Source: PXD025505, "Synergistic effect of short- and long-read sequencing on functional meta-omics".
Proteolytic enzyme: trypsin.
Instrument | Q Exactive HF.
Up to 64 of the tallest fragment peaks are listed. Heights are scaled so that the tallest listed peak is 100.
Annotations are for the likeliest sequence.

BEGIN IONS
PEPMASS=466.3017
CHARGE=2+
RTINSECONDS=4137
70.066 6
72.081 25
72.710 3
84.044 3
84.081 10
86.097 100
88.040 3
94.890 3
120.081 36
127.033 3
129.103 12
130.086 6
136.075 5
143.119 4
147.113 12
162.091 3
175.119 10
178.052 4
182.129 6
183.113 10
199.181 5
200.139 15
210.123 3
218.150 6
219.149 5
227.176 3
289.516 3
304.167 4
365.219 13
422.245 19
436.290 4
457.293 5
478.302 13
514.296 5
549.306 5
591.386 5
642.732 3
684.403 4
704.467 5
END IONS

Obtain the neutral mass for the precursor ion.
930.589 Da, i.e. (m/z − 1.00728) × 2.

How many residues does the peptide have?
It has 8 residues.

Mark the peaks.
{"147.113": "y(1) +K", "218.150": "y(2) +A", "365.219": "y(3) +F", "478.302": "y(4) +L", "591.386": "y(5) +L", "704.467": "y(6) +L", "129.103": "y(1)-H2O", "130.086": "y(1)-NH3", "210.123": "b(2)-H2O", "436.290": "b(4)-H2O", "200.139": "a(2)", "457.293": "precursor-H2O 2+", "199.181": "int LL-CO", "227.176": "int LL", "72.081": "immonium V", "84.044": "immonium Q-NH3", "84.081": "immonium K-NH3", "86.097": "immonium L/I", "120.081": "immonium F"}

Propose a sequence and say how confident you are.
1) QVLLLFAK (high)

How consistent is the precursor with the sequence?
From the calculated m/z, 466.3024, an error of -1.5 ppm follows.

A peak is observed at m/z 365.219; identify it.
Ion y(3) is the peak at m/z 365.219: the last 3 residues (FAK), charge 1+.

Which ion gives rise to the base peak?
The signal at m/z 86.097 is annotated immonium L/I: the immonium ion of leucine or isoleucine.

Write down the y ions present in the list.
y1, y2, y3, y4, y5 and y6.